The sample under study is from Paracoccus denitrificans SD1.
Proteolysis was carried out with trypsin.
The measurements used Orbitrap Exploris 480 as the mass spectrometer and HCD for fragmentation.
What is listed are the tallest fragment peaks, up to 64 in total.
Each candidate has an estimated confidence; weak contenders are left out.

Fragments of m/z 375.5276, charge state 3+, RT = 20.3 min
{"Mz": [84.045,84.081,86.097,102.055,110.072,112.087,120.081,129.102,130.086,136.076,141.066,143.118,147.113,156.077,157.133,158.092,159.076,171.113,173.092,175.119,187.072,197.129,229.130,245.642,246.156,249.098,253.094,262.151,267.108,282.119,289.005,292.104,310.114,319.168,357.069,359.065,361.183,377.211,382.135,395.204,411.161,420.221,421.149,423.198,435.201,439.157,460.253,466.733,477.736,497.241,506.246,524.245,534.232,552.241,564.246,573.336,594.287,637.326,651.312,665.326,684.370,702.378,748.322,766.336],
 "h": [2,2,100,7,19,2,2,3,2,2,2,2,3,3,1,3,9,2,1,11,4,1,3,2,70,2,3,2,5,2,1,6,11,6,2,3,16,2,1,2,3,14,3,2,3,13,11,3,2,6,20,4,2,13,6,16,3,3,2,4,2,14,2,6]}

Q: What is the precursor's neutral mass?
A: The m/z less the proton mass (1.00728), all multiplied by 3, is 1123.561 Da.

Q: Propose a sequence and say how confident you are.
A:
1) LGDHEIVDAR (confident, 99%)

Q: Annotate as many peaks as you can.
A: 84.045 (Imm-E-H2O), 86.097 (Imm-L/I), 102.055 (Imm-E), 110.072 (Imm-H), 112.087 (Imm-R-NH3), 143.118 (a2), 158.092 (y1-NH3), 159.076 (DA-CO internal), 171.113 (b2), 175.119 (y1), 187.072 (DA internal), 229.130 (y2-NH3), 246.156 (y2), 249.098 (HE-H2O internal), 253.094 (DH internal), 267.108 (HE internal), 310.114 (GDH internal), 361.183 (y3), 382.135 (DHE internal), 395.204 (a4), 420.221 (y7++), 423.198 (b4), 439.157 (GDHE internal), 460.253 (y4), 477.736 (y8++), 497.241 (y9-H2O++), 506.246 (y9++), 524.245 (a5), 534.232 (b5-H2O), 552.241 (b5), 573.336 (y5), 637.326 (a6), 665.326 (b6), 684.370 (y6-H2O), 702.378 (y6)

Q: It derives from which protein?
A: 3-mercaptopyruvate sulfurtransferase (Pden_0631, A1AZP9), residues 169 to 178.